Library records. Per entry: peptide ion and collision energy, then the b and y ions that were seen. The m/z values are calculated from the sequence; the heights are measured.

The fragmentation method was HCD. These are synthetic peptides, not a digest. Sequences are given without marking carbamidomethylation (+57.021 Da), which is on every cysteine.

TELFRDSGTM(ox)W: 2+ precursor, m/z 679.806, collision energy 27
* [205.097,58] [y1+]
* [231.098,100] [b2+]
* [344.182,21] [b3+]
* [352.133,51] [y2+]
* [453.180,6] [y3+]
* [453.719,4] [b8++]
* [491.250,2] [b4+]
* [504.243,10] [b9++]
* [510.202,3] [y4+]
* [564.761,4] [y9++]
* [577.761,9] [b10++]
* [597.234,2] [y5+]
* [647.351,9] [b5+]
* [712.261,1] [y6+]
* [762.378,8] [b6+]
* [849.410,11] [b7+]
* [868.362,10] [y7+]
* [906.432,17] [b8+]
* [1007.479,32] [b9+]
* [1015.430,20] [y8+]
* [1128.514,26] [y9+]
* [1154.515,40] [b10+]

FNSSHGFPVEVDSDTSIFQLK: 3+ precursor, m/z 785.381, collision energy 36
* [147.113,19] [y1+]
* [260.197,29] [y2+]
* [262.119,10] [b2+]
* [388.255,18] [y3+]
* [389.169,5] [b7++]
* [437.696,10] [b8++]
* [487.230,5] [b9++]
* [535.324,59] [y4+]
* [551.751,3] [b10++]
* [573.242,12] [b5+]
* [630.263,41] [b6+]
* [648.408,17] [y5+]
* [735.440,25] [y6+]
* [777.331,100] [b7+]
* [836.488,27] [y7+]
* [874.384,6] [b8+]
* [951.515,20] [y8+]
* [973.453,31] [b9+]
* [1038.547,23] [y9+]
* [1102.495,38] [b10+]
* [1153.573,30] [y10+]
* [1201.564,2] [b11+]
* [1252.642,6] [y11+]
* [1381.685,3] [y12+]

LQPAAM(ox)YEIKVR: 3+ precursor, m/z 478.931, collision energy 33
* [175.119,16] [y1+]
* [242.150,42] [b2+]
* [258.187,3] [y4++]
* [274.187,8] [y2+]
* [402.282,14] [y3+]
* [404.240,4] [y6++]
* [477.758,9] [y7++]
* [481.277,16] [b5+]
* [513.276,27] [y8++]
* [515.366,21] [y4+]
* [548.795,26] [y9++]
* [597.321,100] [y10++]
* [644.409,19] [y5+]
* [807.472,36] [y6+]
* [954.508,9] [y7+]
* [1025.545,15] [y8+]
* [1096.582,10] [y9+]

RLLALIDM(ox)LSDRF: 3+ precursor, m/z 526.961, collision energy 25
* [166.086,10] [y1+]
* [284.202,2] [b5++]
* [319.169,4] [y5++]
* [322.187,6] [y2+]
* [340.745,6] [b6++]
* [383.277,5] [b3+]
* [392.687,14] [y6++]
* [398.258,9] [b7++]
* [437.214,13] [y3+]
* [450.200,21] [y7++]
* [454.314,25] [b4+]
* [471.776,15] [b8++]
* [506.742,7] [y8++]
* [524.246,98] [y4+]
* [528.318,1] [b9++]
* [567.398,100] [b5+]
* [571.834,2] [b10++]
* [637.330,49] [y5+]
* [680.482,44] [b6+]
* [707.398,7] [b12++]
* [784.366,15] [y6+]
* [795.509,30] [b7+]
* [899.393,36] [y7+]
* [942.544,22] [b8+]
* [1012.477,3] [y8+]

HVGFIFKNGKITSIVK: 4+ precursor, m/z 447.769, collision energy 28
* [147.113,100] [y1+]
* [237.135,46] [b2+]
* [246.181,37] [y2+]
* [274.176,6] [y5++]
* [294.156,10] [b3+]
* [330.718,9] [y6++]
* [359.265,10] [y3+]
* [363.233,3] [y10+++]
* [412.255,24] [y11+++]
* [414.577,24] [b11+++]
* [423.276,5] [y8++]
* [441.224,88] [b4+]
* [446.297,36] [y4+]
* [449.950,7] [y12+++]
* [477.270,12] [b13+++]
* [480.298,29] [y9++]
* [500.772,5] [b9++]
* [514.965,14] [b14+++]
* [517.980,16] [y14+++]
* [544.345,33] [y10++]
* [547.345,81] [y5+]
* [551.003,13] [y15+++]
* [554.309,55] [b5+]
* [564.819,65] [b10++]
* [617.880,50] [y11++]
* [621.361,26] [b11++]
* [660.429,26] [y6+]
* [674.422,8] [y12++]
* [701.377,12] [b6+]
* [715.401,14] [b13++]
* [771.943,11] [b14++]
* [959.588,6] [y9+]

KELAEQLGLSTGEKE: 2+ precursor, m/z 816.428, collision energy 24
* [148.060,8] [y1+]
* [258.145,14] [b2+]
* [276.155,69] [y2+]
* [371.229,27] [b3+]
* [405.198,8] [y3+]
* [442.266,27] [b4+]
* [462.219,29] [y4+]
* [563.267,29] [y5+]
* [571.309,32] [b5+]
* [650.299,59] [y6+]
* [678.854,6] [b13++]
* [699.367,29] [b6+]
* [742.901,44] [b14++]
* [763.383,18] [y7+]
* [812.451,74] [b7+]
* [820.405,100] [y8+]
* [869.473,15] [b8+]
* [933.489,41] [y9+]
* [982.557,42] [b9+]
* [1061.547,31] [y10+]
* [1069.589,22] [b10+]
* [1170.636,13] [b11+]
* [1190.590,28] [y11+]
* [1261.627,31] [y12+]
* [1356.701,37] [b13+]
* [1374.711,28] [y13+]
* [1503.754,9] [y14+]

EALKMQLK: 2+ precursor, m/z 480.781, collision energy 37
* [147.113,78] [y1+]
* [201.087,46] [b2+]
* [260.197,46] [y2+]
* [314.171,4] [b3+]
* [324.199,15] [y5++]
* [380.741,16] [y6++]
* [388.255,21] [y3+]
* [416.260,15] [y7++]
* [442.266,3] [b4+]
* [519.296,100] [y4+]
* [573.307,10] [b5+]
* [647.391,69] [y5+]
* [701.365,6] [b6+]
* [760.475,25] [y6+]
* [831.512,4] [y7+]